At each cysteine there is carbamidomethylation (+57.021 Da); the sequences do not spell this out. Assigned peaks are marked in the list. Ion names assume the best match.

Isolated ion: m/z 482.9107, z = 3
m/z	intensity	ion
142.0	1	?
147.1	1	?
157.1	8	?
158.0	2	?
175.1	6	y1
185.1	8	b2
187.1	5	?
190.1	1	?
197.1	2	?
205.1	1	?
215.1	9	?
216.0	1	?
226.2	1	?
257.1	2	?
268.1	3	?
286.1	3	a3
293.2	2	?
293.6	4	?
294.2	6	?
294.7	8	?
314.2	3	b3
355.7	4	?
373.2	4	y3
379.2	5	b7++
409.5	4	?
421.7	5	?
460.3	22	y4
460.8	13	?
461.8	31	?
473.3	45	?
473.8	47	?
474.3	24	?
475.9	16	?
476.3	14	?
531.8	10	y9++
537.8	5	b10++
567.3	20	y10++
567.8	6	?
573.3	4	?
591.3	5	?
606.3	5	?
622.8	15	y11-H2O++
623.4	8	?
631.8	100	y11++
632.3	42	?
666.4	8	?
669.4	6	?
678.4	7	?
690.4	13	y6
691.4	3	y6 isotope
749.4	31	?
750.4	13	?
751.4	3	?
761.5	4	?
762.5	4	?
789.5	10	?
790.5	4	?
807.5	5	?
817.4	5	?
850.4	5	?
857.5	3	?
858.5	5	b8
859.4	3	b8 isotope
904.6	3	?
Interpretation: ALEAESRTESPTR
Estimated confidence: almost certain
Modifications: none
Molecular formula: C58H99N19O24
Intensity explained: 34%
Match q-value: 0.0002
From protein: Pilus assembly protein FimV (BAE27_00580, A0A1E7YR21)
Protein positions: 721-733
Measured neutral mass: 1445.710 Da
Stretches of unproven order: A1-L2, E5-R7, P11-T12

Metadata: The sample comes from Acidithiobacillus caldus. Conditions of this sample: material: planktonic cells. The protein sample was treated with trypsin for digestion. MS/MS acquired on LTQ Orbitrap Elite. Fragments were measured at unit resolution, so match them within 0.5 m/z.